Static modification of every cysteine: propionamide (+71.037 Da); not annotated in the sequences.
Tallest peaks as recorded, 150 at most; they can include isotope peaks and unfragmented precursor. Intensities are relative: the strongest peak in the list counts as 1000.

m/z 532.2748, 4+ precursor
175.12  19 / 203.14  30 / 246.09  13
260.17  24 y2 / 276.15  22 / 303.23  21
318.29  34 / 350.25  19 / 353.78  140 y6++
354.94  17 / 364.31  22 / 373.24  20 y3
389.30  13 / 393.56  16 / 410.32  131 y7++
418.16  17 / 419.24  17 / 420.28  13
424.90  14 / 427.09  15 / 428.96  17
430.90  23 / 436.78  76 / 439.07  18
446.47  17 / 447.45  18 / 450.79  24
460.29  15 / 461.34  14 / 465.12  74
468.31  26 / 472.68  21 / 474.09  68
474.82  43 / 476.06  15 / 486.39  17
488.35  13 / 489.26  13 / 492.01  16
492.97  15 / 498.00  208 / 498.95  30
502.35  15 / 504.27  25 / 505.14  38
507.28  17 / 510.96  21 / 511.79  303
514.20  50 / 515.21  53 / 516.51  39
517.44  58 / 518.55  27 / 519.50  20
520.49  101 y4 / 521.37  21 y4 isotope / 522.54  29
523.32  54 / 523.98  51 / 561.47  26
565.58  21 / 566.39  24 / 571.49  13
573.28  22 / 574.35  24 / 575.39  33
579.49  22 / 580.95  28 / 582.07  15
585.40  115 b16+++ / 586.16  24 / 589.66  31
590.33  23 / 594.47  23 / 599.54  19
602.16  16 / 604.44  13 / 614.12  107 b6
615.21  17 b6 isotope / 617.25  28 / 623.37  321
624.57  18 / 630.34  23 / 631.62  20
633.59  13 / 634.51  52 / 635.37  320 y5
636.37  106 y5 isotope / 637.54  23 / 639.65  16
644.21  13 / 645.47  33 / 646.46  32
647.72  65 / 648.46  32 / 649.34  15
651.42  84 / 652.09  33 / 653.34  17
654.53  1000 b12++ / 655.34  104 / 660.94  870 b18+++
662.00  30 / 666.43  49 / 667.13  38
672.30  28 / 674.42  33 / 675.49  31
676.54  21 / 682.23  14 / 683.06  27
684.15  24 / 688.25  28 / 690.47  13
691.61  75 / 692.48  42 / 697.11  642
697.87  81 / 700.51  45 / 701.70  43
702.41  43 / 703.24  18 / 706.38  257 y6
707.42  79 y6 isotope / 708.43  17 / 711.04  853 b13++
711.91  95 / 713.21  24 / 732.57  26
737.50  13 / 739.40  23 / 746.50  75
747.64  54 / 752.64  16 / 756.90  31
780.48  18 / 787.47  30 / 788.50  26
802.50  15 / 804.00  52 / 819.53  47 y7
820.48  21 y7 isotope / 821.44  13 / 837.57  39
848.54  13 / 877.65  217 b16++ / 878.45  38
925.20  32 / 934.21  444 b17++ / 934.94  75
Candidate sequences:
1. KIAGDELEHQGELADM(ox)IIK (very strong, 99%)
Mods: oxidation on M16 | Molecular formula: C91H152N24O32S | Calculated monoisotopic mass: 2125.0725 Da | Mass error: -1.1 ppm | Bond coverage: 8 of 18 | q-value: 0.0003 | Observed mass: 2125.070 Da | Order not fixed by the main ion series: K1-E6, L7-E12

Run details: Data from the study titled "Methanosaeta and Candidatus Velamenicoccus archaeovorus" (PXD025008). Differential ultracentrifugation (10 000 S and 100 S), protein extraction, SDS-PAGE with 10 slices per lane, in-gel trypsin digestion, C18 ZipTip cleanup, Easy-nLC II nano-HPLC with LTQ Orbitrap Velos MS/MS. Sample details: run type: fraction series; organism: Methanosaeta and Candidatus Velamenicoccus archaeovorus (enrichment culture); material: cells; medium: methanogenic medium with limonene as carbon source; fraction: gel slice 10. Digestion: trypsin. Instrument: LTQ Orbitrap Velos (fragmentation by CID). Expect fragment mass errors of up to 0.5 m/z.